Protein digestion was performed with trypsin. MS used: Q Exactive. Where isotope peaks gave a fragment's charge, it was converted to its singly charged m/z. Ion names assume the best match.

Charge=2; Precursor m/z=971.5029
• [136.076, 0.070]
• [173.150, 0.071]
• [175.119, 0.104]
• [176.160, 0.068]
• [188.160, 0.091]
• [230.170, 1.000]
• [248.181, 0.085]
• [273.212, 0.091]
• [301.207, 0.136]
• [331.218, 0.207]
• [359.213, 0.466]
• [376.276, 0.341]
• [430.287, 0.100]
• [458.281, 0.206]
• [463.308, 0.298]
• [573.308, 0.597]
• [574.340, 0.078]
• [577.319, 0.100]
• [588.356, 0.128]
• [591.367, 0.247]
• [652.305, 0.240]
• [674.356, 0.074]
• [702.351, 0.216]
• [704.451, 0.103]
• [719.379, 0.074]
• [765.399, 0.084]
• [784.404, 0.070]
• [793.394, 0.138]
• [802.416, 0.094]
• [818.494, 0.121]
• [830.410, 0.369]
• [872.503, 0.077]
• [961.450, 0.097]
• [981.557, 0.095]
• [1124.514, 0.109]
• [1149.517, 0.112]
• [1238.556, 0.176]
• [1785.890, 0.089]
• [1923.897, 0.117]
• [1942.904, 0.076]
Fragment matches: 376.28 y1 +K[+229.1629], 463.31 y2 +S, 591.37 y3 +Q, 704.45 y4 +I, 818.49 y5 +N, 981.56 y6 +Y, 359.21 b1 +[+229.1629]-E, 458.28 b2 +V, 573.31 b3 +D, 702.35 b4 +E, 830.41 b5 +Q, 961.45 b6 +M, 1124.51 b7 +Y, 1238.56 b8 +N, 574.34 y3-NH3, 331.22 a1, 430.29 a2, 674.36 a4, 802.42 a5, 136.08 imm. Y, 230.17 tag ion
Proposed sequence: [+229.1629]-EVDEQMYNIQSK[+229.1629] (99%)
Modifications: a TMT 6/10/11-plex tag on the N-terminus and a TMT 6/10/11-plex tag on K12
Formula: C78[13C]8H138N18[15N]2O28S
Theoretical neutral mass: 1940.9919 Da
Matched intensity: 72%
Bonds covered: 11 of 11
Precursor neutral mass: 1940.991 Da
Residues the ladder does not order: none